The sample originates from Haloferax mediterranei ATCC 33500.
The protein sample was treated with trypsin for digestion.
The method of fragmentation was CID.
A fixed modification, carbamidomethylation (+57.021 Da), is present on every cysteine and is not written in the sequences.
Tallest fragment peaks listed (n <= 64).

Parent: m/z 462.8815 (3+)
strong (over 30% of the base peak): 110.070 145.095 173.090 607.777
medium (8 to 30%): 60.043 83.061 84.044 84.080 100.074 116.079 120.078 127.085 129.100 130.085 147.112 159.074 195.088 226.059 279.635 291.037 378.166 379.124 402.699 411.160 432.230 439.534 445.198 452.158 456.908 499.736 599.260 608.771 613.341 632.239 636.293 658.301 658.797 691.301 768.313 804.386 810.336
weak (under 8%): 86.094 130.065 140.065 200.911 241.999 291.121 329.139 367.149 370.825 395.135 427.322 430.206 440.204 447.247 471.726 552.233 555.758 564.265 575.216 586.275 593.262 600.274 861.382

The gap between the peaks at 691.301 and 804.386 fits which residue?
Delta = 113.085; match: leucine or isoleucine (L/I) (residue mass 113.084).

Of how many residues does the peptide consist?
Its length is 12 residues.

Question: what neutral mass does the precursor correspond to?
With 1.00728 as the proton mass, (m/z − 1.00728) × 3 = 1385.623 Da.

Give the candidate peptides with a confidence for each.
{"ATSEGHIEDNWK": "99%"}

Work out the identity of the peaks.
147.112 → y1
691.301 → y5
804.386 → y6
402.699 → y6²⁺
499.736 → y8²⁺
564.265 → y9²⁺
607.777 → y10²⁺
658.301 → y11²⁺
173.090 → b2
129.100 → y1-H2O
130.085 → y1-NH3
430.206 → y3-NH3
599.260 → y10-NH3²⁺
145.095 → a2
411.160 → internal SEGH
60.043 → immonium S
84.044 → immonium E-H2O
84.080 → immonium K-NH3
86.094 → immonium L/I
110.070 → immonium H

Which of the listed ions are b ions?
b2.

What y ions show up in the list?
y1, y5, y6, y8, y9, y10 and y11.

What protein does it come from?
Aldehyde reductase (yafB, I3R2W9), residues 234 to 245 (shared; other genes: 1).

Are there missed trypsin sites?
No missed sites.